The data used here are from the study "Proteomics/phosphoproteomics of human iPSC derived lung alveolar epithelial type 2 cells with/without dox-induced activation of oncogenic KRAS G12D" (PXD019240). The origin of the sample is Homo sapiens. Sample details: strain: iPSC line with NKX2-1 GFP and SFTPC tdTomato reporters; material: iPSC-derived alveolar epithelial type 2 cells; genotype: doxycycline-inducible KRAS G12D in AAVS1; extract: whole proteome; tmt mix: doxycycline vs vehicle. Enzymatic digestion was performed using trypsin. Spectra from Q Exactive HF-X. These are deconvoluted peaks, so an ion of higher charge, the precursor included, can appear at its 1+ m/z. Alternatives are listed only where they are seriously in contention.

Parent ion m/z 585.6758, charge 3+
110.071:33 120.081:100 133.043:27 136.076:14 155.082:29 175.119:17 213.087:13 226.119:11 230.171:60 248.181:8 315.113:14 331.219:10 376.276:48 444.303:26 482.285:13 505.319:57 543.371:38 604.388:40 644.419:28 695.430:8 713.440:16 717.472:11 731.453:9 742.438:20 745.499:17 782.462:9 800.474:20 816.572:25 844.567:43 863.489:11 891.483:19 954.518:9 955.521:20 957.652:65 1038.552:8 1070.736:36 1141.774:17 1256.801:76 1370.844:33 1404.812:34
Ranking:
#1 [TMT6plex]-TLVTSC[Carbamidomethyl]FLVEK[TMT6plex]: 99%
PTMs: a TMT 6/10/11-plex tag on the N-terminus, carbamidomethylation on C6 and a TMT 6/10/11-plex tag on K11 | Elemental formula: C74[13C]8H137N15[15N]2O22S | Calculated mass: 1754.0054 Da | Backbone bonds with an ion: 10 of 10 | Protein match: Signal transducer and activator of transcription 6 (STAT6, P42226) | Location: 267-277 | Stretches of unproven order: none
Annotation: {"immonium F": 120.081, "immonium C(cam)": 133.043, "cleaved tag": 230.171, "b1": 331.219, "y1": 376.276, "b2": 444.303, "y2": 505.319, "b3": 543.371, "y3": 604.388, "b4": 644.419, "b5-H2O": 713.440, "y4": 717.472, "b5": 731.453, "a6": 863.489, "b6": 891.483, "b7": 1038.552}